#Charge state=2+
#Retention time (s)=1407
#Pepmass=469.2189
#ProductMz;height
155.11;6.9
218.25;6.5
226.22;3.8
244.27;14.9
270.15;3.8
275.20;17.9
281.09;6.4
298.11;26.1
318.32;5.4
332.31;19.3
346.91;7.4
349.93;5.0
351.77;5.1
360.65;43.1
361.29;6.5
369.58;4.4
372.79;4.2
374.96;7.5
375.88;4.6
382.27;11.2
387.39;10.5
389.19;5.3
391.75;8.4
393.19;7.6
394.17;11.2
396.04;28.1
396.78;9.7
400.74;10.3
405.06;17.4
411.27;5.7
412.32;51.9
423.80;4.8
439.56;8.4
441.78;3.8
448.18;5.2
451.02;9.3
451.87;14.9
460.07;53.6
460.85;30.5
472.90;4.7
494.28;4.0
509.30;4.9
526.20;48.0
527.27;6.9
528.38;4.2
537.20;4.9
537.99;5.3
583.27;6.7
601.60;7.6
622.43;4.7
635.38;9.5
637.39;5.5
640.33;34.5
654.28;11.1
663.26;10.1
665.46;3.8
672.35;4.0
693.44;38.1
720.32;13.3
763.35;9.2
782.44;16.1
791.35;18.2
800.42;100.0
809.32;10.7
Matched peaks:
y7	800.42
p-H2O²⁺	460.07
y4	412.32
b4	526.20
b6²⁺	360.65
y6	640.33
b2	298.11
b5²⁺	332.31
b7	791.35
y3	275.20
b6	720.32
y7²⁺	400.74
b5	663.26
a7	763.35
y7-H2O²⁺	391.75
b3-H2O	393.19
y2	218.25
b3	411.27
y5-H2O	509.30
y6-H2O	622.43
a2	270.15
Peptide candidates:
* HC[Carbamidomethyl]LDHGAK 99%
Chemical formula: C38H60N14O12S | Cleavages seen: 7 of 7 | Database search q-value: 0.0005 | Source protein: Phosphoglycerate kinase (PGK1, A0A6J0SUG5) | Location: 49-56 | Organism: Pogona vitticeps | Observed mass: 936.423 Da

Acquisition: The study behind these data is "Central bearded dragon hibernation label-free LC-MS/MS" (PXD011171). Species: Pogona vitticeps. Digestion was done with trypsin. Measured on Orbitrap Fusion Lumos. Fragment masses are of low resolution, good to about 0.5 m/z.